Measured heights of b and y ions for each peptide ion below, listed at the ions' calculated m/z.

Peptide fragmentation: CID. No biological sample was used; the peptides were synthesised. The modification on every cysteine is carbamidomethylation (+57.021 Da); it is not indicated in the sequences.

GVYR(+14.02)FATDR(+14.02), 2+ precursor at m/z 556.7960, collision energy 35
189.135 (38%) [y1]
304.162 (3%) [y2]
320.160 (2%) [b3]
397.219 (1%) [y6^2]
405.209 (3%) [y3]
462.732 (3%) [b8^2]
476.246 (10%) [y4]
478.751 (2%) [y7^2]
490.277 (4%) [b4]
528.285 (16%) [y8^2]
623.315 (25%) [y5]
637.346 (1%) [b5]
708.383 (4%) [b6]
809.430 (6%) [b7]
924.457 (100%) [b8]

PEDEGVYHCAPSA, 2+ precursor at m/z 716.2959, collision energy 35
227.103 (5%) [b2]
274.140 (35%) [y3]
342.130 (21%) [b3]
345.177 (5%) [y4]
464.196 (2%) [b8^2]
471.172 (10%) [b4]
481.213 (1%) [y9^2]
505.208 (6%) [y5]
528.194 (4%) [b5]
544.211 (12%) [b9^2]
579.730 (11%) [b10^2]
603.248 (2%) [y11^2]
627.262 (16%) [b6]
628.256 (19%) [b11^2]
642.266 (34%) [y6]
667.770 (7%) [y12^2]
671.772 (22%) [b12^2]
790.325 (8%) [b7]
805.330 (36%) [y7]
904.398 (5%) [y8]
927.384 (19%) [b8]
961.420 (20%) [y9]
1087.415 (12%) [b9]
1090.462 (14%) [y10]
1158.452 (100%) [b10]
1205.489 (18%) [y11]
1334.532 (2%) [y12]

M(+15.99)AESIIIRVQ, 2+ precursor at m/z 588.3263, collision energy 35
219.080 (14%) [b2]
246.145 (12%) [y2]
348.122 (27%) [b3]
371.253 (1%) [y6^2]
402.246 (81%) [y3]
435.154 (9%) [b4]
465.758 (19%) [b8^2]
514.809 (6%) [y9^2]
515.330 (75%) [y4]
548.238 (22%) [b5]
628.414 (100%) [y5]
661.323 (27%) [b6]
741.498 (21%) [y6]
774.407 (23%) [b7]
828.530 (39%) [y7]
930.508 (23%) [b8]
957.573 (15%) [y8]
1028.610 (3%) [y9]
1029.576 (25%) [b9]

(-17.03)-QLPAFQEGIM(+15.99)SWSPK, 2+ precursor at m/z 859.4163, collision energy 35
244.166 (1%) [y2]
322.176 (3%) [b3]
331.198 (16%) [y3]
393.213 (5%) [b4]
517.277 (2%) [y4]
540.282 (7%) [b5]
604.309 (10%) [y5]
663.313 (9%) [y11^2]
668.340 (4%) [b6]
698.832 (1%) [y12^2]
747.358 (100%) [y13^2]
751.344 (15%) [y6]
797.383 (11%) [b7]
803.900 (4%) [y14^2]
921.450 (14%) [y8]
967.488 (11%) [b9]
1050.492 (15%) [y9]
1114.524 (9%) [b10]
1178.551 (13%) [y10]
1201.556 (3%) [b11]
1325.620 (3%) [y11]
1387.635 (4%) [b12]
1474.667 (5%) [b13]
1571.720 (1%) [b14]